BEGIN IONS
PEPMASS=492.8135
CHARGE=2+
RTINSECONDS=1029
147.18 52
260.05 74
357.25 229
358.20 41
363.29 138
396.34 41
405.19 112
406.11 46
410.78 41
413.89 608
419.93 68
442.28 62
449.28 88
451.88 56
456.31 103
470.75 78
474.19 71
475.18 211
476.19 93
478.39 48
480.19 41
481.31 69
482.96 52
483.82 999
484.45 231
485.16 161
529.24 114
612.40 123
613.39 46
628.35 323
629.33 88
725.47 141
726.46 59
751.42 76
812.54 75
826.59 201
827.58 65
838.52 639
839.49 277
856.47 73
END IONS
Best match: SATIRVPLK - high, 99%
Theoretical neutral mass: 983.6128 Da
Mass error: -0.3 ppm
Explained intensity: 72%
Annotated peaks:
483.82	precursor-H2O^2
838.52	b(8)
413.89	y(7)^2
628.35	b(6)
839.49	b(8) iso1
357.25	y(3)
826.59	y(7)
725.47	y(6)
363.29	y(6)^2 or b(7)^2
612.40	y(5)
529.24	b(5)
456.31	y(4)
449.28	y(8)^2
629.33	b(6) iso1
260.05	b(3)
827.58	y(7) iso1
726.46	y(6) iso1
147.18	y(1)
613.39	y(5) iso1
358.20	y(3) iso1

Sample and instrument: The sample material stems from Vibrio cholerae. Experimental condition: strain: N16961 (El Tor O1); material: culture supernatant; genotype: wild type; medium: LB broth; fraction: gel segment 10. Proteolytic enzyme: trypsin. Spectra were acquired on LTQ Orbitrap Velos. Fragment masses are of low resolution, good to about 0.5 m/z.